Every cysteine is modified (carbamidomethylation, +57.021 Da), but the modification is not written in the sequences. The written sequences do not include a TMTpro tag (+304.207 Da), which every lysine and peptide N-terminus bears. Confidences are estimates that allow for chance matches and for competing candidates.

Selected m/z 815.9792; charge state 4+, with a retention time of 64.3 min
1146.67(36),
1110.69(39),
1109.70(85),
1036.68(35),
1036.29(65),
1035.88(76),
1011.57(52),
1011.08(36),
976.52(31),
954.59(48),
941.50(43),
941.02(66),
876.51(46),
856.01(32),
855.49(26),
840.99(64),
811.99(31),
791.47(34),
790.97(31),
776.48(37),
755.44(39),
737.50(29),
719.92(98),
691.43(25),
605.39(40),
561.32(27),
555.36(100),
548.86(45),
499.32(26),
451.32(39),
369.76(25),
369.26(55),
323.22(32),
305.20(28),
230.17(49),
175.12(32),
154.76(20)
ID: KPYVLNDLEAEASLPEKK
Match confidence: 0.99
Other possibilities: n/a
Modified residues: only the fixed ones; Monoisotopic mass: 3259.9174 Da; Explained intensity: 57%; Cleavages seen: 11 of 17; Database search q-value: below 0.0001; Measured neutral mass: 3259.888 Da; Order taken from the database: P2-Y3, N6-D7, A12-L14, P15-K17
Fragment assignments: 369.26 -> b1²⁺; 451.32 -> y1; 499.32 -> b3²⁺; 548.86 -> b4²⁺; 555.36 -> y4²⁺; 605.39 -> b5²⁺; 719.92 -> b7²⁺; 755.44 -> y15³⁺; 776.48 -> b8²⁺; 790.97 -> y9²⁺; 791.47 -> y9²⁺ iso1; 840.99 -> b9²⁺; 855.49 -> y10²⁺; 876.51 -> b10²⁺; 941.02 -> b11²⁺; 1011.08 -> b13-H2O²⁺; 1011.57 -> b13-NH3²⁺; 1109.70 -> y4

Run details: Species in the dataset: Homo sapiens and Bos taurus. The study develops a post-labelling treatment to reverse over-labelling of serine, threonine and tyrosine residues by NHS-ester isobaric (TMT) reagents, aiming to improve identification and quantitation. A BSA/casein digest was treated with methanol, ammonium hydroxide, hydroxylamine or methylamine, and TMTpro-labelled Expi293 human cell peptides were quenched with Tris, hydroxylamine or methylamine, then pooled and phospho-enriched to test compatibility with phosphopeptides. Experimental condition: strain: Expi293; material: cell line tryptic peptides; treatment: Tris quench. Digestion enzyme: trypsin. Spectra were acquired by HCD fragmentation; the instrument was Orbitrap Ascend.